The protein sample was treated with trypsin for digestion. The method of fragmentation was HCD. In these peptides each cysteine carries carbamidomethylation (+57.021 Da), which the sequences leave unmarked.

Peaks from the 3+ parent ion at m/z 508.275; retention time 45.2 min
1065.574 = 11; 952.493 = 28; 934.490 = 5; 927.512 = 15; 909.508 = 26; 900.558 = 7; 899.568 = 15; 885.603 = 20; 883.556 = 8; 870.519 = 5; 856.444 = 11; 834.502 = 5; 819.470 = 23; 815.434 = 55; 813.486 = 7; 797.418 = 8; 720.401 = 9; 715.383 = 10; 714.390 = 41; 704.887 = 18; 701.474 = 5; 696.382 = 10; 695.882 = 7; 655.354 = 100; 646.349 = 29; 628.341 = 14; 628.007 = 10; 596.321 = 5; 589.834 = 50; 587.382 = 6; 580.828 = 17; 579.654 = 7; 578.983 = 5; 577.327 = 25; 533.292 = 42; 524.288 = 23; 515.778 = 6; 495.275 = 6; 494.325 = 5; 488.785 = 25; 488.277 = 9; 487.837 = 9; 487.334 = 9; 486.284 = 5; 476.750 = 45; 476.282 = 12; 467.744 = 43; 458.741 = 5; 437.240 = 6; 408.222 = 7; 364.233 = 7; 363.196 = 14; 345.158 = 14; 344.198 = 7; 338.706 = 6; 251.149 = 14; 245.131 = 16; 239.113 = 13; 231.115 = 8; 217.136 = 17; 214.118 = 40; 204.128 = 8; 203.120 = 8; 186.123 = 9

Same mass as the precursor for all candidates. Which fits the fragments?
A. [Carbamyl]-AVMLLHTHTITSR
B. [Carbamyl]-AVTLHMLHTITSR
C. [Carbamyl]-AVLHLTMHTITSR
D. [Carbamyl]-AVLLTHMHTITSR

Option A: [Carbamyl]-AVMLLHTHTITSR.

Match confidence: very strong, 99%
What each peak is:
a2: 186.123
VM-CO internal: 203.120
b2: 214.118
ML-CO internal: 217.136
VM internal: 231.115
HT internal: 239.113
ML internal: 245.131
LH internal: 251.149
VML internal: 344.198
b3: 345.158
y3: 363.196
LLH internal: 364.233
y7^2+: 408.222
y11^3+: 437.240
y8-H2O^2+: 467.744
y4: 476.282
y8^2+: 476.750
MLLH internal: 495.275
y9-H2O^2+: 524.288
y9^2+: 533.292
y5: 577.327
y10-H2O^2+: 580.828
y10^2+: 589.834
y11-H2O^2+: 646.349
y11^2+: 655.354
y12-H2O^2+: 695.882
y6-H2O: 696.382
y12^2+: 704.887
y6: 714.390
y7-H2O: 797.418
y7: 815.434
y8-H2O: 934.490
y8: 952.493
y9: 1065.574